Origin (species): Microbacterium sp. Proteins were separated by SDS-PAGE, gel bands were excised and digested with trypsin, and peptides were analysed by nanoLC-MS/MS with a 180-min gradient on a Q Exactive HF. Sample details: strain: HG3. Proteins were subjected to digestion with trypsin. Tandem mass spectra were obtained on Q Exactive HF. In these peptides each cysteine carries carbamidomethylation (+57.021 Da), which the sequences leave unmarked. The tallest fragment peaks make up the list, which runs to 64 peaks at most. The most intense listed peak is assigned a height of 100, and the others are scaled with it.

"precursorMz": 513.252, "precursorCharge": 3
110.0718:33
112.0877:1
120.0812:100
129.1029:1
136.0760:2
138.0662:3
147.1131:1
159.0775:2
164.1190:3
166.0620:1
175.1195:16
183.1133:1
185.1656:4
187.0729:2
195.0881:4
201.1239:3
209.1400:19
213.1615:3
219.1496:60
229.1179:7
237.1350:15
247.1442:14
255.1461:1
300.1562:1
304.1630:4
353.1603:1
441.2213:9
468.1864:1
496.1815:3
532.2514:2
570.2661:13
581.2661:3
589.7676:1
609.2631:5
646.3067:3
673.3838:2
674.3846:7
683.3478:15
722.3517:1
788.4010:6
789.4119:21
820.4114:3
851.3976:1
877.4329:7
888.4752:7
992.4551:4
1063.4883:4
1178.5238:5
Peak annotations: y(1) +R 175.1195, y(2) +E 304.1630, y(3) +H 441.2213, y(4) +E 570.2661, y(5) +I 683.3478, y(6) +H 820.4114, y(7) +G 877.4329, y(8) +D 992.4551, y(9) +A 1063.4883, y(9)²⁺ 532.2514, y(10) +D 1178.5238, y(10)²⁺ 589.7676, y(11)²⁺ +I 646.3067, b(2) +FV 247.1442, a(2) 219.1496, internal DA-CO 159.0775, internal VI-CO 185.1656, internal DA 187.0729, internal GH 195.0881, internal ID-CO 201.1239, internal VI 213.1615, internal ID 229.1179, internal IDA 300.1562, imm H 110.0718, imm R-NH3 112.0877, imm F 120.0812
Likeliest peptide: FVIDADGHIEHER (75%) or FVLDADGHIEHER (25%)
Precursor neutral mass: 1536.734 Da